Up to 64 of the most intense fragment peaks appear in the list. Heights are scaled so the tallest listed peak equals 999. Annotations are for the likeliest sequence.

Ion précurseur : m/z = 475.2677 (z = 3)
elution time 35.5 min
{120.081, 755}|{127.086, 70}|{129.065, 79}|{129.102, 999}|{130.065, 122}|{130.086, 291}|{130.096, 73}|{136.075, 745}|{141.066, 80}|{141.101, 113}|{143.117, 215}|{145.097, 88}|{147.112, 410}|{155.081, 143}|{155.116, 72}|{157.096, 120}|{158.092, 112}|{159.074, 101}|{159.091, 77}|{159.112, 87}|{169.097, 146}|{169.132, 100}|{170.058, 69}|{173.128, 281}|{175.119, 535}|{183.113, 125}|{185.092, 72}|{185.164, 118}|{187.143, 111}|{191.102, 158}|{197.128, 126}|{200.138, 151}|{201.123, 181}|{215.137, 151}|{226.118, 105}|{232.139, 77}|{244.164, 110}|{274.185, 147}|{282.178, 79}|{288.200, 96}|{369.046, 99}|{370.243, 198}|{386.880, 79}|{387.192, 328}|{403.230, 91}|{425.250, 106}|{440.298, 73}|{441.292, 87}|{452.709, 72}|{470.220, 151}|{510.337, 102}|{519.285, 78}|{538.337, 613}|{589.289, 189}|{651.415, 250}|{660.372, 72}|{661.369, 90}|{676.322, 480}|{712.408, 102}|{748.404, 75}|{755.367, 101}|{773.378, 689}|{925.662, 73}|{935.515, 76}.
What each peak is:
m/z 120.081: b3-H2O^2
m/z 773.378: y7
m/z 538.337: b6
m/z 175.119: y1
m/z 676.322: y6
m/z 387.192: y7^2
m/z 651.415: b7
m/z 370.243: b4
m/z 589.289: y5
m/z 274.185: y2
m/z 169.097: b2-NH3
m/z 158.092: y1-NH3
m/z 510.337: a6
m/z 755.367: y7-H2O
m/z 403.230: y3
m/z 282.178: AIP internal
Leading candidate: KGAIPALPSDAEVR (confidence 99%)
Molecular formula: C62H106N18O20; Error: -1.3 ppm; Share of listed intensity explained: 40%; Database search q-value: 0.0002; Protein match: Probable fructokinase-1 (At2g31390, Q9SID0); Species: Arabidopsis thaliana; Neutral mass: 1422.781 Da; Residues the ladder does not order: K1-I4, P5-A6, D10-A11

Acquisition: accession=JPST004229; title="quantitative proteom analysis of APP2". Biological source: Arabidopsis thaliana. The digestion used trypsin. Mass spectrometer: Orbitrap Exploris 480. Fragmentation method: HCD.